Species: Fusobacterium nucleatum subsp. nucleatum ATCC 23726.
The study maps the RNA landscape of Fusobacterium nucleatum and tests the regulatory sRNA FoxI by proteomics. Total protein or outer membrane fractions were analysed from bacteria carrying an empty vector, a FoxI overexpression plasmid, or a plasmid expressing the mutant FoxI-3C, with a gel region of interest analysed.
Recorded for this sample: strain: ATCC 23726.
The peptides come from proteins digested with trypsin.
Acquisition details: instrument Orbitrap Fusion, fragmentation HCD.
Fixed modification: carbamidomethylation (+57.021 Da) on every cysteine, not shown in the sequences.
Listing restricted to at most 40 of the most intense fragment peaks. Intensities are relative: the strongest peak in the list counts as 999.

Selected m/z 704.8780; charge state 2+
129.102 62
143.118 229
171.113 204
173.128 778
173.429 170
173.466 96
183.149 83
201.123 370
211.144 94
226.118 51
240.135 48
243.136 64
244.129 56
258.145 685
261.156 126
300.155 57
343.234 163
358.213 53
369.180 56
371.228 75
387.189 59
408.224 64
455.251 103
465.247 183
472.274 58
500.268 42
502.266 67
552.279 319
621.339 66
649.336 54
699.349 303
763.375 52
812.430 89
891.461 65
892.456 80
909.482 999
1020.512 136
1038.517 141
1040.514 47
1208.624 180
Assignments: {"y2": 261.156, "y3": 408.224, "y4": 465.247, "y5": 552.279, "y6": 699.349, "y7": 812.430, "y8": 909.482, "y8²⁺": 455.251, "y9": 1038.517, "y11": 1208.624, "b2": 201.123, "b3": 258.145, "b4": 371.228, "b5": 500.268, "y1-H2O": 129.102, "y2-NH3": 244.129, "y8-H2O": 891.461, "y8-NH3": 892.456, "y9-H2O": 1020.512, "b3-H2O": 240.135, "a2": 173.128, "a4": 343.234, "a5": 472.274, "internal-LG-CO": 143.118, "internal-LG": 171.113, "internal-PL-CO": 183.149, "internal-PL": 211.144, "internal-LE": 243.136, "internal-GLE": 300.155, "internal-PLF": 358.213, "internal-PLFSG": 502.266, "internal-PLFSGF": 649.336}
Ranked matches:
#1 SLGLEPLFSGFNK: secure
Mass error: +1.2 ppm
Explained intensity: 91%
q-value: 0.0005
Order not shown by the fragments: S1-L2, N12-K13